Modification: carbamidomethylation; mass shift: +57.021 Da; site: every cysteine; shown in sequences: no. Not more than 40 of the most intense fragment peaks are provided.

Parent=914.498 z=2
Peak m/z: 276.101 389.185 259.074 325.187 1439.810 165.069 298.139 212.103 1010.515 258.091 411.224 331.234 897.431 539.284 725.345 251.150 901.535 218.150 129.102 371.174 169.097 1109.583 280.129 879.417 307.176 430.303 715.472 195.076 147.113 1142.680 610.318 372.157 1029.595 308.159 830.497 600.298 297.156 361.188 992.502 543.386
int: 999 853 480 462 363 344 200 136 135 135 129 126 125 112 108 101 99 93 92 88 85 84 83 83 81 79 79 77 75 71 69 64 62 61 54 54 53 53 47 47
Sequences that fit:
  M[Oxidation]QLPAELQADTALVLAK (confident, 99%)
Mods: oxidation on M1
Formula: C80H138N20O26S
Calculated mass: 1826.9812 Da
Intensity explained: 79%
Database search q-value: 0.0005
Measured neutral mass: 1826.981 Da
Stretches of unproven order: M1-Q2, P4-E6, T11-A12
Matched peaks:
* 147.11 = y1
* 218.15 = y2
* 331.23 = y3
* 430.30 = y4
* 543.39 = y5
* 715.47 = y7
* 830.50 = y8
* 901.54 = y9
* 1029.60 = y10
* 1142.68 = y11
* 1439.81 = y14
* 276.10 = b2
* 389.19 = b3
* 129.10 = y1-H2O
* 212.10 = b2-CH4SO
* 258.09 = b2-H2O
* 259.07 = b2-NH3
* 325.19 = b3-CH4SO
* 371.17 = b3-H2O
* 372.16 = b3-NH3
* 361.19 = a3
* 169.10 = PA internal
* 280.13 = PAE-H2O internal
* 298.14 = PAE internal
* 411.22 = LPAE internal
* 539.28 = PAELQ internal
* 610.32 = PAELQA internal

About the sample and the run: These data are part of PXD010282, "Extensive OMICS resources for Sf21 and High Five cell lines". The study's record names Spodoptera frugiperda and Trichoplusia ni. Conditions of this sample: strain: Sf21; material: cells; extract: tryptic peptides, high pH reversed-phase prefractionated; method: MaxQuant Andromeda peak list, HCD FTMS. The peptides come from proteins digested with trypsin. Fragments with a clear isotope pattern were recalculated as singly charged ions.